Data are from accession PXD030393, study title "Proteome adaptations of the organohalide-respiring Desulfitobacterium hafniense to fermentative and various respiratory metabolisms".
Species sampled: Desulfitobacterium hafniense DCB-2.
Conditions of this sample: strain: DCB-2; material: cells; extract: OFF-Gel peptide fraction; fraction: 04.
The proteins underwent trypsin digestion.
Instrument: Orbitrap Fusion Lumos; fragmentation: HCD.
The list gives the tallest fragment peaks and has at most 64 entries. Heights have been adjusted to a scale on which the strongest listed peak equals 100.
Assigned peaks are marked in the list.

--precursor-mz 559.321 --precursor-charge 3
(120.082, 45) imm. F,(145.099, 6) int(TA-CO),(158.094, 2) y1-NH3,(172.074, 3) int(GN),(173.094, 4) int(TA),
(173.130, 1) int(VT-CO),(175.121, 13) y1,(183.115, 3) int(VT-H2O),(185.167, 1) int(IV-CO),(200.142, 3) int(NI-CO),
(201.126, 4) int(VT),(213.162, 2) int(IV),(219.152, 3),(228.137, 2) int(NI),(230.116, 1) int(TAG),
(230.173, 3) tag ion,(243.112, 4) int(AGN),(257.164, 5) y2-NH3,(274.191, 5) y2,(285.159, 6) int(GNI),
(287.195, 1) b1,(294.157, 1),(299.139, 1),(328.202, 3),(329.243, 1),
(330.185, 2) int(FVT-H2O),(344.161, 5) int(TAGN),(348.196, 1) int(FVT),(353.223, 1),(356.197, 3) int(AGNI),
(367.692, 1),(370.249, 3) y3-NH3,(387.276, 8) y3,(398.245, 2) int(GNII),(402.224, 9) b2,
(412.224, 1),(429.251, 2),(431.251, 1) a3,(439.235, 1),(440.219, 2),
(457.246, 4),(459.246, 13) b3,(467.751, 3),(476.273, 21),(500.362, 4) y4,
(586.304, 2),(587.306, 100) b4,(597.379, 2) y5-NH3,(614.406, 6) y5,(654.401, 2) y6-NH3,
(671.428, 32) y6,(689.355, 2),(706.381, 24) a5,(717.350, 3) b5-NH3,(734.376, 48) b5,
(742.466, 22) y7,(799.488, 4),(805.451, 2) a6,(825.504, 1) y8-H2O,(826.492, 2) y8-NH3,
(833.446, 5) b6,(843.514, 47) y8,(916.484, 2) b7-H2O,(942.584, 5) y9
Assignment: (tmt)-GDGQFVTAGNIIVR 99%
Mods: a TMT 6/10/11-plex tag on the N-terminus
Chemical formula: C71[13C]4H123N20[15N]O22
Bond coverage: 13 of 13
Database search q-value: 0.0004
Protein's organism: Desulfitobacterium hafniense
Residues the ladder does not order: none